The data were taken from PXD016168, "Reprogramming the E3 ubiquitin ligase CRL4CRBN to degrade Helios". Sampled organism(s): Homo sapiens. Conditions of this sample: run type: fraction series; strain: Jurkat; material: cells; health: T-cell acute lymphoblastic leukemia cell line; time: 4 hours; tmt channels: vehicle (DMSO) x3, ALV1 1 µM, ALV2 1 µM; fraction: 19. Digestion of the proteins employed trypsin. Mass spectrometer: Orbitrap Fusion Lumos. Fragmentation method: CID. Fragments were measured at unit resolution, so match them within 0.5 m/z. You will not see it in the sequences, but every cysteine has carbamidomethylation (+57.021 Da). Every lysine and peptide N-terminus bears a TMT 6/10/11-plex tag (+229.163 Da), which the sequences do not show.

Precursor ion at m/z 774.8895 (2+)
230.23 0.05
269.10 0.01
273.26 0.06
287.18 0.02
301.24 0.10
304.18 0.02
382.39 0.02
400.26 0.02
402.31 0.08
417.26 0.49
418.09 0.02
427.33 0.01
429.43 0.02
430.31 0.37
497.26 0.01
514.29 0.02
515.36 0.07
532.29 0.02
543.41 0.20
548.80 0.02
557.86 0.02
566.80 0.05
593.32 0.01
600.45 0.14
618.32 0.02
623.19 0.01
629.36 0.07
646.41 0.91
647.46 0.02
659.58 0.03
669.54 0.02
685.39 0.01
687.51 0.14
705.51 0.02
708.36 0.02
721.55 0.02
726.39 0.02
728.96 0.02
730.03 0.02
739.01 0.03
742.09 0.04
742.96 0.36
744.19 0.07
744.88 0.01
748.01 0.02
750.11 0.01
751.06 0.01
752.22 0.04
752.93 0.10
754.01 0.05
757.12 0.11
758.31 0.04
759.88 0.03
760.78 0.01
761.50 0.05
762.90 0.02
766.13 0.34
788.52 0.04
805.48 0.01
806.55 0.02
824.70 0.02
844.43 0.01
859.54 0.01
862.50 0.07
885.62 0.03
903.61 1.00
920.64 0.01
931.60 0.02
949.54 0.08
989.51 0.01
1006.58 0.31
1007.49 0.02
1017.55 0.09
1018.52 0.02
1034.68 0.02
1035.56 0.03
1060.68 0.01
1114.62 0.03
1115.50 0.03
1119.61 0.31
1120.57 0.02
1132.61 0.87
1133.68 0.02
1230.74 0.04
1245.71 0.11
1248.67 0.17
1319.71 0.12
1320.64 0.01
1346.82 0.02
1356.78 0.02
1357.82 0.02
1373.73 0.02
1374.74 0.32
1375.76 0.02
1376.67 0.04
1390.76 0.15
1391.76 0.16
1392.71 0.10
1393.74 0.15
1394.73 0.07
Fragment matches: [(417.26, "y3 +LER"), (532.29, "y4 +D"), (646.41, "y5 +N"), (761.50, "y6 +D"), (862.50, "y7 +T"), (949.54, "y8 +S"), (1006.58, "y9 +G"), (1119.61, "y10 +L"), (1248.67, "y11 +E"), (301.24, "b1 +A"), (430.31, "b2 +E"), (543.41, "b3 +L"), (600.45, "b4 +G"), (687.51, "b5 +S"), (788.52, "b6 +T"), (903.61, "b7 +D"), (1017.55, "b8 +N"), (1132.61, "b9 +D"), (1245.71, "b10 +L"), (1374.74, "b11 +E"), (287.18, "y2-NH3"), (514.29, "y4-H2O"), (629.36, "y5-NH3"), (1230.74, "y11-H2O"), (669.54, "b5-H2O"), (885.62, "b7-H2O"), (1114.62, "b9-H2O"), (1356.78, "b11-H2O"), (273.26, "a1"), (402.31, "a2"), (659.58, "a5"), (766.13, "prec-H2O++"), (418.09, "y3 M+1"), (647.46, "y5 M+1"), (1007.49, "y9 M+1"), (1018.52, "b8 M+1"), (1120.57, "y10 M+1"), (1133.68, "b9 M+1"), (1357.82, "b11-H2O M+1"), (1375.76, "b11 M+1")]
Match: AELGSTDNDLER
How sure: 0.99
Not ruled out: -
Mods: only the fixed ones | Calculated monoisotopic mass: 1547.7630 Da | Matched intensity: 73% | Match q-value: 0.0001 | Source protein: Protein tyrosine phosphatase receptor type C-associated protein (PTPRCAP, Q14761) | Protein positions: 95-106 | Observed mass: 1547.764 Da | Residues the ladder does not order: none